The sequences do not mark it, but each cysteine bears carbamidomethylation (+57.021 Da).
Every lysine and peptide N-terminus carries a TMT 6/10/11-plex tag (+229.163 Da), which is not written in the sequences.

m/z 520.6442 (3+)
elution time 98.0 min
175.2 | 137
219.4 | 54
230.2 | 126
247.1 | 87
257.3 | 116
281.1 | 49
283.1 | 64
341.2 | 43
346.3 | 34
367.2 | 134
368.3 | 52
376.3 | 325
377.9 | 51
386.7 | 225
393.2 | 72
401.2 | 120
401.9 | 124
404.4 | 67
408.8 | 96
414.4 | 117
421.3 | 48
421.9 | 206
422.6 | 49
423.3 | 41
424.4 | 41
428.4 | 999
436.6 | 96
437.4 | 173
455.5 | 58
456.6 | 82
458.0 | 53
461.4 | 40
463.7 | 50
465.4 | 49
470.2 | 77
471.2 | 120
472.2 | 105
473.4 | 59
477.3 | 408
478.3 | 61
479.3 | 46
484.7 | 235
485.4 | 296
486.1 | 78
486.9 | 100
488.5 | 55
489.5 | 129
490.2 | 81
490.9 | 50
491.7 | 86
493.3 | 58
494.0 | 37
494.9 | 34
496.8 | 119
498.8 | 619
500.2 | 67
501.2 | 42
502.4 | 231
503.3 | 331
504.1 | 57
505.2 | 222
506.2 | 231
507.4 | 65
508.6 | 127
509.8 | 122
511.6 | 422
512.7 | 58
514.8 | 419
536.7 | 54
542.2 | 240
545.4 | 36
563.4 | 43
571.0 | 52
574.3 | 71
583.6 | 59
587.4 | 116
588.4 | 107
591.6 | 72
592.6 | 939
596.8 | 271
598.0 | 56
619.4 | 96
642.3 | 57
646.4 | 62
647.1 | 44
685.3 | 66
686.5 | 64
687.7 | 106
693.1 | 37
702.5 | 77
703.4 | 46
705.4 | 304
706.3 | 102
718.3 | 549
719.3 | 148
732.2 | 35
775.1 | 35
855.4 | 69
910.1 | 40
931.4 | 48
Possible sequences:
1) FELVHIDTK [0.99]
Elemental formula: C67[13C]8H120N14[15N]2O19
Precursor error: -1.1 ppm
Protein: Disheveled-associated activator of morphogenesis 1 (DAAM1, Q9Y4D1)
Protein's organism: Homo sapiens
Observed mass: 1558.911 Da
Fragment ions: y1 (376.3), y5++ (421.9), b5++ (428.4), y6++ (471.2), y2 (477.3), b6++ (484.7), b2 (506.2), p-H2O+++ (514.8), b7++ (542.2), y3-H2O (574.3), y8++ (592.6), b3 (619.4), y4 (705.4), y4 iso1 (706.3), b4 (718.3), b4 iso1 (719.3), b5 (855.4)

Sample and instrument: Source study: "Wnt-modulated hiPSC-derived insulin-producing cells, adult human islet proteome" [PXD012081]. In terms of species, the sample is from Homo sapiens. Conditions of this sample: run type: fraction series; material: hiPSC-derived pancreatic endocrine cells and adult pancreatic islets (mixed in TMT pool); extract: basic pH reversed-phase peptide fraction. Enzyme used for proteolysis: trypsin. MS2 spectra: CID, acquired on Orbitrap Fusion. Fragment tolerance: 0.5 m/z.